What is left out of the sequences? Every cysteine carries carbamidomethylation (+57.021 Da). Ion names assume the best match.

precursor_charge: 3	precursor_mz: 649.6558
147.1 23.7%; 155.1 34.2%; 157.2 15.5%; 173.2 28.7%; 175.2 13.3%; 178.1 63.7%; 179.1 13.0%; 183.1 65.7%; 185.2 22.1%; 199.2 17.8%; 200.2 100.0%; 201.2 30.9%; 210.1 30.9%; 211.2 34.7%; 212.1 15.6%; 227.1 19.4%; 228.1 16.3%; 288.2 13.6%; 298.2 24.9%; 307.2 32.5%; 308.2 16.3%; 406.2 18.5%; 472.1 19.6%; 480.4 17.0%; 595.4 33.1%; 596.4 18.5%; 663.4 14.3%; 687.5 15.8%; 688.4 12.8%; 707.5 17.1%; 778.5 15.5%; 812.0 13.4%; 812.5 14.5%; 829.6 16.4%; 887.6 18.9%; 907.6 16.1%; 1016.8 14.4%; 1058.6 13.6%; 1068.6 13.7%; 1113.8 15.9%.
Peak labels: 147.1 [y(1) +K]; 307.2 [y(2) +C]; 406.2 [y(3) +V]; 663.4 [y(5) +KE]; 778.5 [y(6) +D]; 707.5 [b(7)]; 210.1 [b(2)-H2O]; 200.2 [a(2)]; 812.0 [y(14)^2 or b(15)-H2O^2]
Top candidate: NLPPLTADFAEDKEVCK (prob. 0.99)
PTMs: only the fixed ones
Molecular formula: C85H135N21O29S
Calculated mass: 1945.9455 Da
Share of listed intensity explained: 28%
Backbone bonds with an ion: 6 of 16
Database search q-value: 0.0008
Measured neutral mass: 1945.946 Da
Cleavage: one end was not made by the enzyme

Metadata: The enzyme used for digestion was trypsin. The fragments were produced by HCD. Fragment masses are of low resolution, good to about 0.5 m/z.